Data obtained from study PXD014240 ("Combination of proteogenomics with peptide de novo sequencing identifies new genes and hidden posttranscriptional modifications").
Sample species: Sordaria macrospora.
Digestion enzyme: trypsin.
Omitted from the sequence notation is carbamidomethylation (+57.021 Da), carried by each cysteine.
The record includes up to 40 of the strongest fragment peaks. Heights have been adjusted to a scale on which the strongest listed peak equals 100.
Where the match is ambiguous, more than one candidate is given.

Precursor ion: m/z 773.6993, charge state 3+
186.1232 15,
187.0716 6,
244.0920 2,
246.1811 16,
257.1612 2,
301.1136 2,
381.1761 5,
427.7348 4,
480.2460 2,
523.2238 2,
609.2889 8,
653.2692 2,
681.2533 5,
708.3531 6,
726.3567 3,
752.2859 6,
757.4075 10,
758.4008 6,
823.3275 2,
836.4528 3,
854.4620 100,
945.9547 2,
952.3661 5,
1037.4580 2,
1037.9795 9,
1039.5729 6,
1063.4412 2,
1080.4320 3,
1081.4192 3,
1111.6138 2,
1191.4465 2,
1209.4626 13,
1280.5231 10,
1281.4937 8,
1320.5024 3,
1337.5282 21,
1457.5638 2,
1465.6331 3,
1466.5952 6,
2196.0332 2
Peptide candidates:
#1 GGGEEGGHAAEQEAGKPPGEVEVK - almost certain
Mods: none; Calculated monoisotopic mass: 2318.0775 Da; Error: -0.6 ppm; Share of listed intensity explained: 82%; Bond coverage: 12 of 23; From protein: FAD-binding domain-containing protein (SMACR_05688, A0A8S8ZU16); Taxon: Sordaria macrospora
Fragment matches:
246.1811 → y(2)
757.4075 → y(7)
854.4620 → y(8)
427.7348 → y(8)(2+)
1039.5729 → y(10)
301.1136 → b(4)
681.2533 → b(8)
752.2859 → b(9)
823.3275 → b(10)
952.3661 → b(11)
1080.4320 → b(12)
1209.4626 → b(13)
1280.5231 → b(14)
1337.5282 → b(15)
1465.6331 → b(16)
1037.4580 → b(22)(2+)
836.4528 → y(8)-H2O
1191.4465 → b(13)-H2O
1320.5024 → b(15)-NH3
186.1232 → int(GK)
187.0716 → int(GE)
244.0920 → int(GGE)
257.1612 → int(AGK)
381.1761 → int(PPGE)
480.2460 → int(PPGEV)
609.2889 → int(PPGEVE)